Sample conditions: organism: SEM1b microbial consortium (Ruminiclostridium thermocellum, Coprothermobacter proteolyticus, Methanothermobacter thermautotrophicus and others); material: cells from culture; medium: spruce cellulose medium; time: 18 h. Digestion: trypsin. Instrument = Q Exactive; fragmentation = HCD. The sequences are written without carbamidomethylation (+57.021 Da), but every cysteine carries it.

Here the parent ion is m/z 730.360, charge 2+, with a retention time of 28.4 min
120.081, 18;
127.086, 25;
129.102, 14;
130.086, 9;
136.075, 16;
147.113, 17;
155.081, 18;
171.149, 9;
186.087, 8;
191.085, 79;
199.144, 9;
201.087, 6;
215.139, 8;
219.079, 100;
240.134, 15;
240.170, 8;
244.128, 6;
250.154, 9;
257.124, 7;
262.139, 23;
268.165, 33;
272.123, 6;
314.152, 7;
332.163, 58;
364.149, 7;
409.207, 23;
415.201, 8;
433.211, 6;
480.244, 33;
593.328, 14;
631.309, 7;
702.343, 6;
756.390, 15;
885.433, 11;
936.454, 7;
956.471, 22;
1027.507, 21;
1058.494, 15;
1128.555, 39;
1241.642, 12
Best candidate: M[Oxidation]ALTAAEYLAFDK, 0.99
Modifications: oxidation on M1
Theoretical neutral mass: 1458.7065 Da
Cleavages seen: 11 of 12
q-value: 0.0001
From protein: V-type ATP synthase beta chain (atpB, A3DHP1)
Residues: 227-239
Protein's organism: Acetivibrio thermocellus
Precursor neutral mass: 1458.705 Da
Stretches of unproven order: M1-A2
Interpreted peaks:
120.081, 18 (immonium F);
127.086, 25 (?);
129.102, 14 (y1-H2O);
130.086, 9 (y1-NH3);
136.075, 16 (immonium Y);
147.113, 17 (y1);
155.081, 18 (b2-CH4SO);
171.149, 9 (?);
186.087, 8 (?);
191.085, 79 (a2);
199.144, 9 (?);
201.087, 6 (AE internal);
215.139, 8 (LT internal);
219.079, 100 (b2);
240.134, 15 (?);
240.170, 8 (?);
244.128, 6 (y2-H2O);
250.154, 9 (?);
257.124, 7 (?);
262.139, 23 (y2);
268.165, 33 (b3-CH4SO);
272.123, 6 (AAE internal);
314.152, 7 (b3-H2O);
332.163, 58 (b3);
364.149, 7 (AEY internal);
409.207, 23 (y3);
415.201, 8 (b4-H2O);
433.211, 6 (b4);
480.244, 33 (y4);
593.328, 14 (y5);
631.309, 7 (?);
702.343, 6 (?);
756.390, 15 (y6);
885.433, 11 (y7);
936.454, 7 (?);
956.471, 22 (y8);
1027.507, 21 (y9);
1058.494, 15 (?);
1128.555, 39 (y10);
1241.642, 12 (y11)